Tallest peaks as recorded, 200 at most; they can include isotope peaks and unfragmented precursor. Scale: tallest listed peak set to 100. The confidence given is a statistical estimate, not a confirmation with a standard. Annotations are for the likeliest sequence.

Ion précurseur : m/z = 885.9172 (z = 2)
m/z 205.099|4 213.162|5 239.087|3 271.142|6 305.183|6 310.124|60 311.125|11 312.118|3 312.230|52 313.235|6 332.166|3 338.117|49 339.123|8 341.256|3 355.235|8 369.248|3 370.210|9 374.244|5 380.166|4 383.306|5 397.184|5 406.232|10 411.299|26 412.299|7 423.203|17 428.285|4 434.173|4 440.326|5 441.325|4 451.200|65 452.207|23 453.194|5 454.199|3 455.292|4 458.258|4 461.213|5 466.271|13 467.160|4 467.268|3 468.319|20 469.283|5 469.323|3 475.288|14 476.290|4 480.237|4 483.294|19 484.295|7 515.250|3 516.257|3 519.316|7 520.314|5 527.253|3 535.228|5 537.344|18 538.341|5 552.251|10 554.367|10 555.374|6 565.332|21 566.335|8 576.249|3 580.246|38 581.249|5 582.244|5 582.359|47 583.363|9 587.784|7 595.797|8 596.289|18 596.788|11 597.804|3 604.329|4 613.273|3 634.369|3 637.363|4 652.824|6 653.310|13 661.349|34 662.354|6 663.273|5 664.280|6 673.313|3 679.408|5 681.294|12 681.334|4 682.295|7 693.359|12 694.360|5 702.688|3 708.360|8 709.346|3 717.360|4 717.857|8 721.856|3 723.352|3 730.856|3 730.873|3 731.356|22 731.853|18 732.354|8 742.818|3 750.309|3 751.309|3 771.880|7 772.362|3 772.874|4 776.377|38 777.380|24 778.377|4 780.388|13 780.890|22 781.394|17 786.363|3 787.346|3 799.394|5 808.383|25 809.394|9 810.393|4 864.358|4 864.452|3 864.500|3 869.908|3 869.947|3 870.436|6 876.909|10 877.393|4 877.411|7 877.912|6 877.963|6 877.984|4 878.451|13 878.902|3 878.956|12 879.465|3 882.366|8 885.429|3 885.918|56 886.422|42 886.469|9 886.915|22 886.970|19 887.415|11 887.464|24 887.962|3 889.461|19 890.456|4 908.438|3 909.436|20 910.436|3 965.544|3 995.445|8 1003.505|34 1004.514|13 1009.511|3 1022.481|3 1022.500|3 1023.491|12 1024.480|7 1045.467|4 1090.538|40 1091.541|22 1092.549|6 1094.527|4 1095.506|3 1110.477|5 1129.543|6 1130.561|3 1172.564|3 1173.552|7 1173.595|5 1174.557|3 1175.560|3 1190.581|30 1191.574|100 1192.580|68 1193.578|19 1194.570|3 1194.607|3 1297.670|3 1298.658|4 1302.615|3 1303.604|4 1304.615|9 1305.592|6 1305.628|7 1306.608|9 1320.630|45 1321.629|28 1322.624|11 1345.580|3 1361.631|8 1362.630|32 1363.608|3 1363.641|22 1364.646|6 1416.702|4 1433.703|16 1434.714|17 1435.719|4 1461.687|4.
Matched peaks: 1191.574 -> y11; 1192.580 -> y11 iso1; 451.200 -> b3; 310.124 -> a2; 885.918 -> prec++; 338.117 -> b2; 1320.630 -> y12; 886.422 -> prec++ iso1; 1090.538 -> y10; 776.377 -> y7; 580.246 -> b4; 1003.505 -> y9; 661.349 -> y6; 1321.629 -> y12 iso1; 777.380 -> y7 iso1; 452.207 -> b3 iso1; 1091.541 -> y10 iso1; 1193.578 -> y11 iso2; 889.461 -> y8; 596.289 -> y11++; 423.203 -> a3; 1434.714 -> y13 iso1; 1433.703 -> y13; 475.288 -> y4; 1004.514 -> y9 iso1; 681.294 -> b5; 311.125 -> a2 iso1; 596.788 -> y11++ iso1; 1322.624 -> y12 iso2; 552.251 -> a4; 876.909 -> prec-H2O++; 339.123 -> b2 iso1; 708.360 -> y13-H2O++; 995.445 -> b8; 882.366 -> b7; 587.784 -> y11-NH3++; 877.411 -> prec-H2O++ iso1; 682.295 -> b5 iso1; 877.912 -> prec-H2O++ iso2; 662.354 -> y6 iso1; 1092.549 -> y10 iso2; 374.244 -> y3; 663.273 -> b5-H2O; 581.249 -> b4 iso1; 1110.477 -> b9; 877.393 -> prec-NH3++; 1435.719 -> y13 iso2; 476.290 -> y4 iso1; 778.377 -> y7 iso2; 1416.702 -> y13-NH3; 717.360 -> y13++; 458.258 -> y4-NH3; 1303.604 -> y12-NH3; 864.358 -> b7-H2O; 604.329 -> y5; 750.309 -> b6-H2O; 1302.615 -> y12-H2O; 751.309 -> b6-H2O iso1
Suggested sequence: C[Propionamide]YIETSNLDGETNLK, probability 0.99
Chemical formula: C74H119N19O29S
Precursor error: +3.2 ppm
Backbone bonds with an ion: 11 of 14
Species: Homo sapiens
Precursor neutral mass: 1769.820 Da
Peptide ends: one end was not made by the enzyme

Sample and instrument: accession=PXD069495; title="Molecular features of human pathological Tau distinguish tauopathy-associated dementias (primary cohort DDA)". The sample derives from Homo sapiens. Enzymatic digestion was performed using trypsin. The mass spectrometer used for acquisition was timsTOF Pro.